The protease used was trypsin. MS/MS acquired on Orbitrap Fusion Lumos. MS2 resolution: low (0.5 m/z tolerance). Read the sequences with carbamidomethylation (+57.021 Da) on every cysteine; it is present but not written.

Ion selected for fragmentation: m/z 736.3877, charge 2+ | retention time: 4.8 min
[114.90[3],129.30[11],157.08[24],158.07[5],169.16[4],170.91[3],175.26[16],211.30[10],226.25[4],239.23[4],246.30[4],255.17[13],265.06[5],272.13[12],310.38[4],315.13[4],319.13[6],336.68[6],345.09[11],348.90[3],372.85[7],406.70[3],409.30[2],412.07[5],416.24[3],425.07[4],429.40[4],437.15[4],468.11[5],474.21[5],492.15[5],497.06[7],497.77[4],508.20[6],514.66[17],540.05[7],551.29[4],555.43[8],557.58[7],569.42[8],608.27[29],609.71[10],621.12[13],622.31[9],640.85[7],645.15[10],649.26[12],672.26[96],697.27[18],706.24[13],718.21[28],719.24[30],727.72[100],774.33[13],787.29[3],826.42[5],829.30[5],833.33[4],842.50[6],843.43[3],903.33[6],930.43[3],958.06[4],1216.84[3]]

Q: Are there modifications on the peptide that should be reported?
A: No reportable modification.

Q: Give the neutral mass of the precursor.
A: 1470.761 Da = 2 × (m/z − 1.00728).

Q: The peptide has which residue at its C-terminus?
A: Arginine, i.e. R.

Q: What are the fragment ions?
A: 175.26 y1 | 272.13 y2 | 514.66 y4 | 774.33 y6 | 1216.84 y10 | 569.42 b5 | 829.30 b7 | 157.08 y1-H2O | 255.17 y2-NH3 | 239.23 b2-NH3 | 310.38 b3-NH3 | 551.29 b5-H2O | 129.30 a1 | 649.26 b11^2+ or y11-H2O^2+ | 727.72 precursor-H2O^2+

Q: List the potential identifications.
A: RVALEEMENKPR
Est. probability: 0.99

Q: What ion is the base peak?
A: m/z 727.72, ion precursor-H2O^2+, the whole peptide after loss of water.

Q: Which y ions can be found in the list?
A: y1, y2, y4, y6 and y10.

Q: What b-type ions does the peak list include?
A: b5 and b7.